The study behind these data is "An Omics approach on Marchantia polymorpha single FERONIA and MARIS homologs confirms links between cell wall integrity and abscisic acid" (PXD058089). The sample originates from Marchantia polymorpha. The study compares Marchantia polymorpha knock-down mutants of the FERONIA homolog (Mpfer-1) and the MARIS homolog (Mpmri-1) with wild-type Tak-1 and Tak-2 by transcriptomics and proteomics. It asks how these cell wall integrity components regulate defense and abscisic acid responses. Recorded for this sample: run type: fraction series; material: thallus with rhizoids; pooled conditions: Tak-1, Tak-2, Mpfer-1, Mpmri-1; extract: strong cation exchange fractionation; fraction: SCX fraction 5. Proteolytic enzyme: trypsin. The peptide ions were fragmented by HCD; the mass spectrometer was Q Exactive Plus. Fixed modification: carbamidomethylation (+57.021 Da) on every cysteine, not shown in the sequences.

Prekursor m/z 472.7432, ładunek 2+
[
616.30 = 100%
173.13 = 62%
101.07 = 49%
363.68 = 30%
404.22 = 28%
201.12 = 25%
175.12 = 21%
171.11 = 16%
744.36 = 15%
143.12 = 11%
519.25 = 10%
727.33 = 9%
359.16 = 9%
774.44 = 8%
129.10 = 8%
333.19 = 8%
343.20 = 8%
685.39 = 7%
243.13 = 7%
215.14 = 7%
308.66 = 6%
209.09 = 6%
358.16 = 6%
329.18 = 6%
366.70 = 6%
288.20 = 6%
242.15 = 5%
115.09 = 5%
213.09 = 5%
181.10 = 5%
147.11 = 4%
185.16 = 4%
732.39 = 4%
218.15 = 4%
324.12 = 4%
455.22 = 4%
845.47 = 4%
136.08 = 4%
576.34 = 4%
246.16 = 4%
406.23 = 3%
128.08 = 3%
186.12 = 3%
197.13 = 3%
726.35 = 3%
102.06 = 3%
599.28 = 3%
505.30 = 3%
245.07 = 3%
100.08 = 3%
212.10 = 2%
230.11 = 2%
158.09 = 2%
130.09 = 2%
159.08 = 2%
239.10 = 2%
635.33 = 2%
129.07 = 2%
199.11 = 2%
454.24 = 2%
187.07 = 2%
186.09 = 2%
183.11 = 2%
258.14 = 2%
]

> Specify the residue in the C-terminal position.
R = arginine.

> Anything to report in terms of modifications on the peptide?
No, there is none to report.

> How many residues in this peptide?
The peptide has 9 residues.

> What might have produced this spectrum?
  SLQPDASAR (99%)

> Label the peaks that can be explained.
y_6+ = 616.30; a_2+ = 173.13; imm. Q = 101.07; y_7-H2O++ = 363.68; y_4+ = 404.22; b_2+ = 201.12; y_1+ = 175.12; y_7+ = 744.36; y_5+ = 519.25; y_7-NH3+ = 727.33; y_3+ = 333.19; y_6++ = 308.66; b_3+ = 329.18; internal LQ = 242.15; internal PD = 213.09; y_2+ = 246.16; y_7-H2O+ = 726.35; y_6-NH3+ = 599.28; internal ASA-H2O = 212.10; internal ASA = 230.11; y_1-NH3+ = 158.09; internal AS = 159.08; internal DA = 187.07; b_2-H2O+ = 183.11

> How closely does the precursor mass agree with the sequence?
The calculated m/z equals 472.7434; accordingly, the error equals -0.5 ppm.